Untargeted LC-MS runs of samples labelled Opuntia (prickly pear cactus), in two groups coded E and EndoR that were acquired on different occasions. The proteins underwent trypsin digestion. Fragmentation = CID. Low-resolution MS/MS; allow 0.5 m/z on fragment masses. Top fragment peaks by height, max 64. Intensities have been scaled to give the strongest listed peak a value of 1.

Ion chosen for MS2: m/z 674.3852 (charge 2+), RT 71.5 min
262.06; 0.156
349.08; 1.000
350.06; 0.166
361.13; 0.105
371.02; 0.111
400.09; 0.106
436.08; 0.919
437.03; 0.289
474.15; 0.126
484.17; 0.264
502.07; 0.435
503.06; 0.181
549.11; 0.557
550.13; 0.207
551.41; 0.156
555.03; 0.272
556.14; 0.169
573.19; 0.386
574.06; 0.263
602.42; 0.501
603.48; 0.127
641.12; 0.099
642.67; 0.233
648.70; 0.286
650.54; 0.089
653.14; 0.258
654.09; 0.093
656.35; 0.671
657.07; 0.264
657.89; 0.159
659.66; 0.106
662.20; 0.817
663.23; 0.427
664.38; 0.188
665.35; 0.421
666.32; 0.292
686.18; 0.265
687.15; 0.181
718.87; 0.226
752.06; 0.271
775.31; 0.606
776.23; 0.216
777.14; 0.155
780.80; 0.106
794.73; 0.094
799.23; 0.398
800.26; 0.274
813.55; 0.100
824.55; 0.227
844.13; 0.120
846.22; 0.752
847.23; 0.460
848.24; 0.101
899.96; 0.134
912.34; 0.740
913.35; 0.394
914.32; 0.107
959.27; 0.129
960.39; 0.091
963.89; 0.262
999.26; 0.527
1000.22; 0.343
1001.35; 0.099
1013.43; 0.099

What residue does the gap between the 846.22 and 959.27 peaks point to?
Taking the difference yields 113.05, in agreement with leucine or isoleucine (L/I), residue mass 113.08.

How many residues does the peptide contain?
It has 13 residues.

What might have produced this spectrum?
SGPFLAIIISSSR
ID confidence: confident, 99%
Runners-up: none

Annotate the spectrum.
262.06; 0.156 [y2]
349.08; 1.000 [y3]
350.06; 0.166 [y3 13C]
361.13; 0.105 [none]
371.02; 0.111 [b4-H2O]
400.09; 0.106 [none]
436.08; 0.919 [y4]
437.03; 0.289 [y4 13C]
474.15; 0.126 [a5]
484.17; 0.264 [b5-H2O]
502.07; 0.435 [b5]
503.06; 0.181 [b5 13C]
549.11; 0.557 [y5]
550.13; 0.207 [y5 13C]
551.41; 0.156 [none]
555.03; 0.272 [b6-H2O]
556.14; 0.169 [none]
573.19; 0.386 [b6]
574.06; 0.263 [none]
602.42; 0.501 [y11++]
603.48; 0.127 [none]
641.12; 0.099 [none]
642.67; 0.233 [none]
648.70; 0.286 [none]
650.54; 0.089 [none]
653.14; 0.258 [none]
654.09; 0.093 [none]
656.35; 0.671 [none]
657.07; 0.264 [none]
657.89; 0.159 [none]
659.66; 0.106 [none]
662.20; 0.817 [y6]
663.23; 0.427 [y6 13C]
664.38; 0.188 [none]
665.35; 0.421 [precursor-H2O++]
666.32; 0.292 [none]
686.18; 0.265 [b7]
687.15; 0.181 [none]
718.87; 0.226 [none]
752.06; 0.271 [none]
775.31; 0.606 [y7]
776.23; 0.216 [y7 13C]
777.14; 0.155 [none]
780.80; 0.106 [none]
794.73; 0.094 [none]
799.23; 0.398 [b8]
800.26; 0.274 [none]
813.55; 0.100 [none]
824.55; 0.227 [none]
844.13; 0.120 [none]
846.22; 0.752 [y8]
847.23; 0.460 [y8 13C]
848.24; 0.101 [none]
899.96; 0.134 [none]
912.34; 0.740 [b9]
913.35; 0.394 [b9 13C]
914.32; 0.107 [none]
959.27; 0.129 [y9]
960.39; 0.091 [y9 13C]
963.89; 0.262 [none]
999.26; 0.527 [b10]
1000.22; 0.343 [b10 13C]
1001.35; 0.099 [none]
1013.43; 0.099 [none]